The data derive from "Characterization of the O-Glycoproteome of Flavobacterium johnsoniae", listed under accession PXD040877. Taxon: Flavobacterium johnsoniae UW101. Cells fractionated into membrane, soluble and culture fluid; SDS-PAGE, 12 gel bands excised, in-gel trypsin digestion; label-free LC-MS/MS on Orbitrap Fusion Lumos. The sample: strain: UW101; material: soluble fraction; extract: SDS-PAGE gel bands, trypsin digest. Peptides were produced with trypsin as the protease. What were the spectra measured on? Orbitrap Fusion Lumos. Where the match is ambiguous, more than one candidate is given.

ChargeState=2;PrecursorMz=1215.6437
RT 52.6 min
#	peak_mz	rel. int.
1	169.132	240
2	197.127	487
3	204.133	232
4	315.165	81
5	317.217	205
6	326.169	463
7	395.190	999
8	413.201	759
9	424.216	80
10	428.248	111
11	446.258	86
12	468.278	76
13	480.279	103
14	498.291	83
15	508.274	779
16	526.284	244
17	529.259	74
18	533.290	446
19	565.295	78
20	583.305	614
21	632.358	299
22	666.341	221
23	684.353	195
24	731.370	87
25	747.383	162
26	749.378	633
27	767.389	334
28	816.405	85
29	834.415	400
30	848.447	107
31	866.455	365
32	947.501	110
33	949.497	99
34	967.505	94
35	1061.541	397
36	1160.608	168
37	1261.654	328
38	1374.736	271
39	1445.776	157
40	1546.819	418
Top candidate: [Delta:H(2)C(2)]-VAESLGTTVTALTVNISDVSELGK, probability 90%
Error: -7.1 ppm | Intensity explained: 89% | From protein: Electron transfer flavoprotein, alpha subunit (Fjoh_1473, A5FJW0) | Residues: 28-51 | Protein's organism: Flavobacterium johnsoniae | Precursor neutral mass: 2429.273 Da
Peak labels: 395.190 is b4-H2O; 508.274 is b5-H2O; 413.201 is b4; 583.305 is b6; 197.127 is b2; 326.169 is b3; 533.290 is y5; 1546.819 is y15; 834.415 is y8; 1061.541 is y10; 866.455 is b9-H2O; 767.389 is b8-H2O; 1261.654 is y12; 632.358 is y6; 1374.736 is y13; 526.284 is b5; 169.132 is a2; 204.133 is y2; 666.341 is b7-H2O; 317.217 is y3; 684.353 is b7; 1160.608 is y11; 747.383 is y7; 1445.776 is y14; 428.248 is y4-H2O; 947.501 is y9; 967.505 is b10-H2O; 446.258 is y4; 816.405 is y8-H2O; 498.291 is a5; 315.165 is internal TVN; 565.295 is b6-H2O